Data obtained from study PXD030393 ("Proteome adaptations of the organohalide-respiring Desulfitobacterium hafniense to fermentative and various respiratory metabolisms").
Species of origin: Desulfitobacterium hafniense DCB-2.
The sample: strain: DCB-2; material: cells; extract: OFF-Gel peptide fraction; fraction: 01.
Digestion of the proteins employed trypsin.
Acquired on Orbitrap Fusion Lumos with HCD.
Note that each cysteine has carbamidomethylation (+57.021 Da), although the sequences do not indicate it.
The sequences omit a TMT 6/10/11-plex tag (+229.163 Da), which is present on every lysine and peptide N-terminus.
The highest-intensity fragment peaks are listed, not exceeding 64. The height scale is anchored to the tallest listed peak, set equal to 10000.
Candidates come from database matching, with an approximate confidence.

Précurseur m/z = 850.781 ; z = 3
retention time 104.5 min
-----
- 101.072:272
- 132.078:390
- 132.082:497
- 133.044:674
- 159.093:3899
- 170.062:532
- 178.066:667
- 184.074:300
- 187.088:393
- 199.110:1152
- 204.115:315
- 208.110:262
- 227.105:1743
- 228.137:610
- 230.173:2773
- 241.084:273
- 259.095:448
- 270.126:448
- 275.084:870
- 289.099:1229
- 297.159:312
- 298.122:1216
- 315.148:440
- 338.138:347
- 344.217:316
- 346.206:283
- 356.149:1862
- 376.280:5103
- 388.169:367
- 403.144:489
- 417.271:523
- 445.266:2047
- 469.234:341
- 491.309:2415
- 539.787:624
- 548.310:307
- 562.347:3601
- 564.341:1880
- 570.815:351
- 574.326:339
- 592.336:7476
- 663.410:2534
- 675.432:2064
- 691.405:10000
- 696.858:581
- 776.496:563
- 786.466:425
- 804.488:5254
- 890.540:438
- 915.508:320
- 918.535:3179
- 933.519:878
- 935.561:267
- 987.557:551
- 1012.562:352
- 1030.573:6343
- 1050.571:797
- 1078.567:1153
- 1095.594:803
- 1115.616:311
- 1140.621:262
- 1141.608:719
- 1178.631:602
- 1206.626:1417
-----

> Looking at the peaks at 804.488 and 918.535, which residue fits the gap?
The separation is 114.047, consistent with asparagine (N) at residue mass 114.043.

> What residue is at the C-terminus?
That is lysine (K).

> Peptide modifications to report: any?
Negative.

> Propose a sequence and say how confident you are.
GGTFVLNCQWQPEELADK [0.99]

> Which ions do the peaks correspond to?
101.072 -> immonium Q | 133.044 -> immonium C(cam) | 159.093 -> immonium W | 199.110 -> int(PE-28) | 227.105 -> int(PE) | 228.137 -> int(LN) | 230.173 -> cleaved tag | 241.084 -> int(EE-18) | 259.095 -> int(EE) | 275.084 -> int(NC) | 289.099 -> int(CQ) | 315.148 -> int(QW) | 338.138 -> int(PEE-18) | 344.217 -> b2 | 356.149 -> int(PEE) | 376.280 -> y1 | 388.169 -> int(LNC) | 403.144 -> int(NCQ) | 417.271 -> a3 | 445.266 -> b3 | 469.234 -> int(PEEL) | 491.309 -> y2 | 562.347 -> y3 | 564.341 -> a4 | 570.815 -> y8-18^2 | 574.326 -> b4-18 | 592.336 -> b4 | 663.410 -> a5 | 675.432 -> y4 | 691.405 -> b5 | 776.496 -> a6 | 804.488 -> b6 | 890.540 -> a7 | 915.508 -> y6-18 | 918.535 -> b7 | 933.519 -> y6 | 1012.562 -> y7-18 | 1030.573 -> y7 | 1050.571 -> a8 | 1078.567 -> b8 | 1140.621 -> y8-18 | 1141.608 -> y8-17 | 1178.631 -> a9 | 1206.626 -> b9

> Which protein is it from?
Pyruvate:ferredoxin oxidoreductase (Dhaf_0054, B8FY18), residues 505 to 522.

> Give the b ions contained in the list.
b2, b3, b4, b5, b6, b7, b8 and b9.